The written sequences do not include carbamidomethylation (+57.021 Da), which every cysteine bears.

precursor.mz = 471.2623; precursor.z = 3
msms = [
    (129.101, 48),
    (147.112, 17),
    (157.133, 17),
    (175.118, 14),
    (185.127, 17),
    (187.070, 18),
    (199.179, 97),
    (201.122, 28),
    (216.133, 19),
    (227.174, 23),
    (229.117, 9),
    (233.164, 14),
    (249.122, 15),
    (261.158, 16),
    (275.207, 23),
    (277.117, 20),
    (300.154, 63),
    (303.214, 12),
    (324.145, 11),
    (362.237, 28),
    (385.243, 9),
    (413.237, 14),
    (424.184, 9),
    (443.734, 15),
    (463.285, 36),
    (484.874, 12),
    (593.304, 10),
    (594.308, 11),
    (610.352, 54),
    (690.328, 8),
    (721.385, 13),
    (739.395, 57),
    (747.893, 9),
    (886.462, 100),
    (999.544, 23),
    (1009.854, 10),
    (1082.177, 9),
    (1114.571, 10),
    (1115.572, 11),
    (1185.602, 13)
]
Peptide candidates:
1) IIADIFEFTSKK (confidence 99%)
Calculated monoisotopic mass: 1410.7759 Da; Precursor error: -7.6 ppm; Backbone bonds with an ion: 10 of 11; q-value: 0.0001; Observed mass: 1410.765 Da
Ion assignments:
147.112 y1
275.207 y2
362.237 y3
463.285 y4
610.352 y5
739.395 y6
886.462 y7
443.734 y7 2+
999.544 y8
1114.571 y9
1185.602 y10
593.304 y10 2+
227.174 b2
413.237 b4
129.101 y1-H2O
721.385 y6-H2O
199.179 a2
385.243 a4
157.133 IA-CO internal
185.127 IA internal
187.070 AD internal
201.122 DI-CO internal
216.133 SK internal
229.117 DI internal
233.164 IF-CO internal
249.122 FT internal
261.158 IF internal
277.117 FE internal
300.154 IAD internal
424.184 FEF internal
1115.572 y9 isotope

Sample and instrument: Species: Flavobacterium johnsoniae UW101. The peptides come from proteins digested with trypsin. Instrument = Orbitrap Fusion Lumos.